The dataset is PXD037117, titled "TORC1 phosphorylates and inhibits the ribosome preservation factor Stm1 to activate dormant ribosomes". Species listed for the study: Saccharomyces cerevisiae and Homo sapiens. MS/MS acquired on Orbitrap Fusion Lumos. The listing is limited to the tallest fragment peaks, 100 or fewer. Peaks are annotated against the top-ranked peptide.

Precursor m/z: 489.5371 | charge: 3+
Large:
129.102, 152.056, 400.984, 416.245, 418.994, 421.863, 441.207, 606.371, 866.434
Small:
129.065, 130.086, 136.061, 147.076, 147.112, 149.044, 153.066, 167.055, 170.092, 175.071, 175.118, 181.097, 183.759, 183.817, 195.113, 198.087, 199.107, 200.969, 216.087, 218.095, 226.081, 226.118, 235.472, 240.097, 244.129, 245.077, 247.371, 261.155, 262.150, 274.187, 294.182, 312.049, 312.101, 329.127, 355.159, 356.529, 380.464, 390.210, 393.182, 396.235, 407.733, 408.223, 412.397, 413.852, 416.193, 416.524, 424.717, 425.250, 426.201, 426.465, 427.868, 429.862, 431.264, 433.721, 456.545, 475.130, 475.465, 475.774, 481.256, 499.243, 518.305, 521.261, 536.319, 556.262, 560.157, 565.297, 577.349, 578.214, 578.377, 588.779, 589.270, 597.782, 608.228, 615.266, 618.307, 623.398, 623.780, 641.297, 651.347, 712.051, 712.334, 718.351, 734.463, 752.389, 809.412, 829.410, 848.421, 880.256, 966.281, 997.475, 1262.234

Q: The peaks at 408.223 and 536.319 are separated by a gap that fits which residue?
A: The observed gap, 128.096, agrees with the residue mass of lysine (K), 128.095.

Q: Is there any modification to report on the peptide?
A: Yes, specifically phosphorylation on T3.

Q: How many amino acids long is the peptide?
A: 13 residues in total.

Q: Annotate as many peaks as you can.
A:
mz,ion
129.102,y1-H2O
130.086,y1-NH3
147.076,a2
147.112,y1
175.071,b2
244.129,y2-NH3
261.155,y2
390.210,y3-H2O
408.223,y3
424.717,y8-H2O 2+
433.721,y8 2+
499.243,y9 2+
518.305,y4-H2O
536.319,y4
556.262,y10 2+
597.782,y11-H3PO4 2+
641.297,y12-H3PO4 2+
651.347,y5
752.389,y6
809.412,y7
848.421,y8-H2O
866.434,y8
997.475,y9

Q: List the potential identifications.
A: SST(ph)NMGGTDKFNK
Confidence: 95%

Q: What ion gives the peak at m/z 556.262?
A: m/z 556.262 is assigned as y10 2+, that is, the last 10 residues (NMGGTDKFNK), charge 2+.